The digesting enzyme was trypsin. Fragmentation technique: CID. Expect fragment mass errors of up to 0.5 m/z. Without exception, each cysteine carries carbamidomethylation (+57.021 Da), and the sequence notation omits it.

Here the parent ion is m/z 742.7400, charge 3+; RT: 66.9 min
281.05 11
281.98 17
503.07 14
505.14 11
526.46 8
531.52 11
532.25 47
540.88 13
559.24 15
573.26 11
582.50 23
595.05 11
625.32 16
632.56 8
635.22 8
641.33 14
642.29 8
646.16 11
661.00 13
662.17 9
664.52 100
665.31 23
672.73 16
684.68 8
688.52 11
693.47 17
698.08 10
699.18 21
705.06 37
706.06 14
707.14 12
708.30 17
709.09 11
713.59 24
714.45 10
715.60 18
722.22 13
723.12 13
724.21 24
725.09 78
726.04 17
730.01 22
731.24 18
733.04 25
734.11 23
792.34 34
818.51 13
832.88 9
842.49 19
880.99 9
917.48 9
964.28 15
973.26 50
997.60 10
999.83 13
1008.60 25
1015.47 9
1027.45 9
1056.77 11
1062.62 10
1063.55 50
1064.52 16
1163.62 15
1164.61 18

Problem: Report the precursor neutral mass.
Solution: The value is 2225.198 Da, the product of (m/z − 1.00728) and 3.

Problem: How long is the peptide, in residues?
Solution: 20 residues long.

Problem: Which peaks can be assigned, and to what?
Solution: {"y5": 595.05, "y6 +L": 708.30, "y9 +PEE": 1063.55, "y10 +T": 1164.61, "y17++": 973.26, "y18++ +A": 1008.60, "b3 +LPA": 281.98, "b8": 818.51, "b10 +PF": 1062.62, "b11 +T": 1163.62, "b11++": 582.50, "b16++": 880.99, "b10++ or y9++": 532.25, "y12++ or y19+++": 705.06, "y9 isotope": 1064.52}

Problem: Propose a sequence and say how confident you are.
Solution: LPAPTKPLPFTPEELEFTAK
Est. probability: 99%